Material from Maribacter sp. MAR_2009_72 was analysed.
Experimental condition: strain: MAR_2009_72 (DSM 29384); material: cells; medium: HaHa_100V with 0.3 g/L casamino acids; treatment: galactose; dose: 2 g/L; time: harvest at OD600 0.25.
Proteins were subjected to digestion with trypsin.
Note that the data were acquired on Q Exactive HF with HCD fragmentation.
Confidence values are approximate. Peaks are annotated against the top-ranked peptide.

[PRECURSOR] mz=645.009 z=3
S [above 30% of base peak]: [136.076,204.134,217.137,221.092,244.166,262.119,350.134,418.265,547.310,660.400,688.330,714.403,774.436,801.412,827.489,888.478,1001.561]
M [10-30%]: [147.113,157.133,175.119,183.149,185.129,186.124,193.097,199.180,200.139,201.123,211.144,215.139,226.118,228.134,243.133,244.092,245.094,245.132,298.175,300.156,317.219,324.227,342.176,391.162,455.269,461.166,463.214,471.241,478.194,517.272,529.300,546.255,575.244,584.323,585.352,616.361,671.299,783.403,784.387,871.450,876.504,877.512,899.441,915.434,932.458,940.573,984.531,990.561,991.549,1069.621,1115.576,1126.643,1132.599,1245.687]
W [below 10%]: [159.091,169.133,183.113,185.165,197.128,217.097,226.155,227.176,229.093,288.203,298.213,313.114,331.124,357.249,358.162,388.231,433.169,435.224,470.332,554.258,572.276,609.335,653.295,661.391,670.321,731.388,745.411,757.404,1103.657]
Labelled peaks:
147.11  y1 +K
204.13  y2 +G
317.22  y3 +L
418.27  y4 +T
547.31  y5 +E
660.40  y6 +L
774.44  y7 +N
888.48  y8 +N
1001.56  y9 +L
1132.60  y10 +M
1245.69  y11 +I
262.12  b2 +FN
391.16  b3 +E
478.19  b4 +S
575.24  b5 +P
688.33  b6 +I
801.41  b7 +I
932.46  b8 +M
186.12  y2-18
201.12  y4-17(2+)
529.30  y5-18
757.40  y7-17
871.45  y8-17
984.53  y9-17
1115.58  y10-17
245.09  b2-17
461.17  b4-17
670.32  b6-18
671.30  b6-17
783.40  b7-18
784.39  b7-17
915.43  b8-17
183.15  PI-28 internal
197.13  TL-18 internal
199.18  II-28 internal
200.14  LN-28 internal
211.14  PI internal
215.14  TL internal
217.14  IM-28 internal
227.18  II internal
228.13  LN internal
229.09  NN internal
243.13  LE internal
244.09  NE internal
245.13  IM internal
298.18  SPI internal
313.11  NES-18 internal
324.23  PII internal
331.12  NES internal
342.18  LNN internal
455.27  PIIM internal
Candidate: FNESPIIMLNNLETLGK, high, 99%
Modifications: none
Theoretical neutral mass: 1932.0026 Da
Explained intensity: 59%
Backbone bonds with an ion: 15 of 16
Neutral mass: 1932.005 Da
Stretches of unproven order: F1-N2
Likely interfering peptide: YGELLEDLLPK, charge 2, m/z 645.35; its peaks: b2 221.09, y2 244.17, b3 350.13, y3 357.25, y4 470.33, y6 714.40, y7 827.49, y8 940.57, y9 1069.62, y10 1126.64